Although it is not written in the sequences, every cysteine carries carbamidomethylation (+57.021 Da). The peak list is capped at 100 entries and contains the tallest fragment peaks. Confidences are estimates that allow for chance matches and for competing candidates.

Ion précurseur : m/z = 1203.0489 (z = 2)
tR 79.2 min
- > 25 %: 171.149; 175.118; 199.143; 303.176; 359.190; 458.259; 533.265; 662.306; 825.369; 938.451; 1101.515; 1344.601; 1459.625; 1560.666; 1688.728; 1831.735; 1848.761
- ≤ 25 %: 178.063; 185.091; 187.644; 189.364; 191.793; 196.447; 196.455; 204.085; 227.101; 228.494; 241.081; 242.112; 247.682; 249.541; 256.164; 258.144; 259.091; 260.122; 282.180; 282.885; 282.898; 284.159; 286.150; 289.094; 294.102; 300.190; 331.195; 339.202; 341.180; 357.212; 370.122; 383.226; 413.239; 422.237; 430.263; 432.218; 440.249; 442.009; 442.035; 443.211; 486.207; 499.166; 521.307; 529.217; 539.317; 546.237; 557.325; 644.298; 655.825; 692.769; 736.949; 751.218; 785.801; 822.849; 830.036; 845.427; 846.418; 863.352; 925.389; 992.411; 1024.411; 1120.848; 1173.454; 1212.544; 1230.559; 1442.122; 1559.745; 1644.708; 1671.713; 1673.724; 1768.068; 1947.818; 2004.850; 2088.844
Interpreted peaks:
171.149,a(2)
175.118,y(1)
199.143,b(2)
242.112,int(TTG-H2O)
258.144,int(TGV)
260.122,int(TTG)
282.180,b(3)-H2O
286.150,y(2)-NH3
289.094,int(CQ)
300.190,b(3)
303.176,y(2)
359.190,int(VTTG)
383.226,b(4)-H2O
430.263,a(5)
432.218,y(3)
440.249,b(5)-H2O
458.259,b(5)
533.265,y(4)
539.317,b(6)-H2O
557.325,b(6)
644.298,y(5)-H2O
662.306,y(5)
825.369,y(6)
938.451,y(7)
1101.515,y(8)
1212.544,y(9)-H2O
1230.559,y(9)
1344.601,y(10)
1459.625,y(11)
1560.666,y(12)
1671.713,y(13)-NH3
1688.728,y(13)
1831.735,y(14)-NH3
1848.761,y(14)
1947.818,y(15)
2004.850,y(16)
Peptide call: VVTTGVCQTDNEYLYETEQR
How sure: very strong
Alternative assignments: none
Mods: only the fixed ones; Elemental formula: C101H157N27O39S; Calculated mass: 2404.0853 Da; Precursor mass error: -0.8 ppm; Bond coverage: 18 of 19; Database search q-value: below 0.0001; Protein: Alcohol dehydrogenase 5-like (LOC115569221, A0A671YHK2); Residues: 72-91; Species: Sparus aurata; Neutral mass: 2404.083 Da; Residues whose order the peaks leave open: none

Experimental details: Species: Sparus aurata. Sample conditions: material: skin mucus; treatment: hypoxia. The proteins underwent trypsin digestion. Data acquired on Q Exactive.